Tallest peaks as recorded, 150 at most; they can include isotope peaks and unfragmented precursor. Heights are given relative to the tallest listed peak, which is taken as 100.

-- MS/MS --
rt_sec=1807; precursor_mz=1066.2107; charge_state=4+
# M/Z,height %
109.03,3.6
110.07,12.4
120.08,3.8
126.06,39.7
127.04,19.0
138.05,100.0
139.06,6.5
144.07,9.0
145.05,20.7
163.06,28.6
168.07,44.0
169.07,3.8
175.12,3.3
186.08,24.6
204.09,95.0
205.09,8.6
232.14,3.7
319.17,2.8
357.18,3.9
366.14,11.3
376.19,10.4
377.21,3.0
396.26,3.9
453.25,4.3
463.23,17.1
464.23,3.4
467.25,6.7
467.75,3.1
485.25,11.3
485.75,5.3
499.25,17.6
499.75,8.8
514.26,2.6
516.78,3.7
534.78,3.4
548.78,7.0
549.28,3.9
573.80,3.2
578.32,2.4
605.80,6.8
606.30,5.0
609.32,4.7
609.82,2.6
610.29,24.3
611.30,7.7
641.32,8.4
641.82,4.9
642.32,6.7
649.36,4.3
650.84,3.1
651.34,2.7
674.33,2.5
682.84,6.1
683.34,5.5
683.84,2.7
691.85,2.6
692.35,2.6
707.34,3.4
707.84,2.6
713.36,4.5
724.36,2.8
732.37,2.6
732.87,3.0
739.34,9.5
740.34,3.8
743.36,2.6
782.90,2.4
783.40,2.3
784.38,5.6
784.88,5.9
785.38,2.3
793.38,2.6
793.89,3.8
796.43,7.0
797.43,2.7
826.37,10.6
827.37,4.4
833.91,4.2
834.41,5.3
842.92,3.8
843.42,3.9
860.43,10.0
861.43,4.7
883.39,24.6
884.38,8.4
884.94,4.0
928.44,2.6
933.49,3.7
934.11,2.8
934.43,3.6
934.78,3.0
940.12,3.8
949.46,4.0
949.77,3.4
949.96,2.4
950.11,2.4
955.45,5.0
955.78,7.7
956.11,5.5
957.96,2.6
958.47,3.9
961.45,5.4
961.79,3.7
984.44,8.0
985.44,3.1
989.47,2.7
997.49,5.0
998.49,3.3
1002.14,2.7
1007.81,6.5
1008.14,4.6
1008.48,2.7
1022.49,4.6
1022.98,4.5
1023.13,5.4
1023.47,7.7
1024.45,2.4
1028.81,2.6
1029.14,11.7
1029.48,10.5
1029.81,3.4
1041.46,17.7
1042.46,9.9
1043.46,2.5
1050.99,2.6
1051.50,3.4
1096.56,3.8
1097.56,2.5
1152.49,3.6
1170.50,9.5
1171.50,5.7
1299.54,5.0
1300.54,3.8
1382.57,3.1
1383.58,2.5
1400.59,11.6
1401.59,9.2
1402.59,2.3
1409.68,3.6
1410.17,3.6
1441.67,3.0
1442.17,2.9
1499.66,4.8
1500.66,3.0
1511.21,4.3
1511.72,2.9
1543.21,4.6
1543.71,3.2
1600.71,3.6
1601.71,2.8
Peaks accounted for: no assignments
Putative IDs: no reliable match
Precursor neutral mass: 4260.814 Da

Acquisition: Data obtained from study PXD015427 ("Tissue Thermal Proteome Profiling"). The specimen is from Rattus norvegicus. Proteolysis: trypsin. Instrument and fragmentation method: Q Exactive, HCD.